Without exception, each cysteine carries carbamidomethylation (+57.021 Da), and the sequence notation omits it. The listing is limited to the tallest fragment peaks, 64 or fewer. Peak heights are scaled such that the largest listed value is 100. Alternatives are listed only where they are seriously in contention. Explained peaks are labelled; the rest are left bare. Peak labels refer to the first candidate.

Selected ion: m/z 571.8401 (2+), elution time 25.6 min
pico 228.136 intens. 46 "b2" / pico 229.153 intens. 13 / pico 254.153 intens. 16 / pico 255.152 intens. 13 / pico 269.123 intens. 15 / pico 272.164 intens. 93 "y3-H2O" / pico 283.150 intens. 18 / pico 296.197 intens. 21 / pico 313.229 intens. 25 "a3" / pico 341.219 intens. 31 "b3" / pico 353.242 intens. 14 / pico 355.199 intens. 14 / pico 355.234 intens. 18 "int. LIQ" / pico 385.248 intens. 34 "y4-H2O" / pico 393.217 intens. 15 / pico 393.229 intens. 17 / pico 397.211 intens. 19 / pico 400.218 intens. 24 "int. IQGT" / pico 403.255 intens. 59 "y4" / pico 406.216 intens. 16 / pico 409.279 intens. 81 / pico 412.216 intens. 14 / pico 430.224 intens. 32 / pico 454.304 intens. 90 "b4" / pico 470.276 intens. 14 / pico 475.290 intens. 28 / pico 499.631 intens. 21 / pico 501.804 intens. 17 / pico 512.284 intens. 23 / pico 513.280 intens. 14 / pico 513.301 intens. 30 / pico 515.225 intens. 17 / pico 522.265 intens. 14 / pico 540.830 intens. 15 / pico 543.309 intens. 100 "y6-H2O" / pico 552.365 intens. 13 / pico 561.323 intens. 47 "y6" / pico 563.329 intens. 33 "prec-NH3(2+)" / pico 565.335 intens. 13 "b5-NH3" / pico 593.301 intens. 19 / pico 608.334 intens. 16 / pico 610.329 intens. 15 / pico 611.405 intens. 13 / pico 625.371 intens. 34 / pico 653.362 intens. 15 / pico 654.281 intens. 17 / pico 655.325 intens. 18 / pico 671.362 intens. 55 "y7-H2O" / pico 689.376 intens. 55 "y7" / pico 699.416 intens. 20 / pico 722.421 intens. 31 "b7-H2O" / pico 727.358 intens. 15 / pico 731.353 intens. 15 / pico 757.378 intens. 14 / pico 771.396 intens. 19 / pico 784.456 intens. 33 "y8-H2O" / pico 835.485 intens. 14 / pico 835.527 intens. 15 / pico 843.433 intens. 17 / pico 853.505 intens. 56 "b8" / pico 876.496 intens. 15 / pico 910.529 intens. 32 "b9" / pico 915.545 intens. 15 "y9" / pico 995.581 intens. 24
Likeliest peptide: LNLIQGTLGTL
Match confidence: 99%
Other candidates: -
PTMs: none; Elemental formula: C51H91N13O16; Theoretical neutral mass: 1141.6707 Da; Bonds covered: 7 of 10; Source protein: Glycosyl hydrolase family 109 protein 1 (Amuc_0017, B2UL75); Location: 350-360; Precursor neutral mass: 1141.666 Da; Termini: one end was not made by the enzyme; Order not shown by the fragments: L1-N2, G6-T7, T10-L11

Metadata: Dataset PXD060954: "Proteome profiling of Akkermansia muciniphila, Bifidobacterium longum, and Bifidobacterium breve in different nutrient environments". Species sampled: Akkermansia muciniphila ATCC BAA-835. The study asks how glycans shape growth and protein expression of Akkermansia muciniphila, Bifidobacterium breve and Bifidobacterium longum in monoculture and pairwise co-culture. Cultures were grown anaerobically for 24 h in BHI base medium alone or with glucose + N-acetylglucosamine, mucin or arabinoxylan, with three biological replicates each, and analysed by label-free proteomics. Recorded for this sample: strain: ATCC BAA-835; treatment: monoculture; medium: BHI base medium; material: cell pellet; time: 24 h. Peptides were generated by digestion with trypsin. Acquired on timsTOF Pro.